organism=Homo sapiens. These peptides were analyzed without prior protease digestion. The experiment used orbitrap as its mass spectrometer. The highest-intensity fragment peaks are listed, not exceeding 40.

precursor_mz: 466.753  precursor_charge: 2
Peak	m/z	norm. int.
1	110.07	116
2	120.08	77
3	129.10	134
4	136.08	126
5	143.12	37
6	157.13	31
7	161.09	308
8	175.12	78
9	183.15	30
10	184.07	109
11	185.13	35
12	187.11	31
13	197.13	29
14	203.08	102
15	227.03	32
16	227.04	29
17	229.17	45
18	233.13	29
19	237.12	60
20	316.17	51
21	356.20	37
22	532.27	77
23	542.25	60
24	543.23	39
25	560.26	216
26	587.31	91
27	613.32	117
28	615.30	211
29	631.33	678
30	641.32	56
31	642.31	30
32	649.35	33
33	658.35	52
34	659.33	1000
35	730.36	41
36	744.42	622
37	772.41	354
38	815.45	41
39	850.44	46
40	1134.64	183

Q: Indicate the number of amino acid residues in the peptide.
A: Its length is 9 residues.

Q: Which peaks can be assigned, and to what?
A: y2 = 161.09 | b3 = 356.20 | b5 = 560.26 | b6 = 659.33 | b7 = 772.41 | b5-H2O = 542.25 | b5-NH3 = 543.23 | b6-H2O = 641.32 | b6-NH3 = 642.31 | a5 = 532.27 | a6 = 631.33 | a7 = 744.42

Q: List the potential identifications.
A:
  QARCTVIAA	99%